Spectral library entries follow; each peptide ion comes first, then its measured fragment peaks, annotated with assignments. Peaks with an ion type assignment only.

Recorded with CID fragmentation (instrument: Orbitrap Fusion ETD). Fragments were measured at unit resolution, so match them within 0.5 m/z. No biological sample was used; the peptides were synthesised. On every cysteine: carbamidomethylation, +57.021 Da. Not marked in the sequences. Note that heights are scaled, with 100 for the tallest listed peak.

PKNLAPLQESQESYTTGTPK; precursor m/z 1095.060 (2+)
496.33 4 a5
524.37 26 b5
734.42 6 b7
854.45 5 y8
862.48 9 b8
863.60 4 b8 iso1
983.45 6 y9
1050.55 18 a10
1086.03 16 p-H2O^2+
1086.77 10 p-NH3^2+
1198.48 11 y11
1327.64 15 y12
1335.71 6 b12
1422.69 5 b13
1438.62 5 y13-NH3
1455.71 5 y13
1647.85 12 y15-H2O
1665.81 100 y15
1666.81 17 y15 iso1
1736.83 12 y16
Conf.: 0.99

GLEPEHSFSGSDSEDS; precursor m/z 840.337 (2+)
552.18 5 y5
663.31 7 b6
678.25 9 y7-H2O
681.96 9 y13-H2O^2+
690.98 62 y13^2+
696.28 10 y7
697.16 4 y7 iso1
730.38 17 b14^2+
750.38 4 b7
755.44 16 y14^2+
765.36 8 y8-H2O
783.25 21 y8
784.24 7 y8 iso1
788.05 100 b15^2+
831.53 40 p-H2O^2+
879.39 4 b8-H2O
897.37 21 b8
898.38 12 b8 iso1
984.42 19 b9
985.41 11 b9 iso1
1017.41 5 y10
1041.51 6 b10
1128.47 10 b11
1129.44 6 b11 iso1
1243.49 14 b12
1244.56 10 b12 iso1
1330.52 7 b13
1331.54 5 b13 iso1
1380.53 24 y13
1381.50 16 y13 iso1
Conf.: 0.99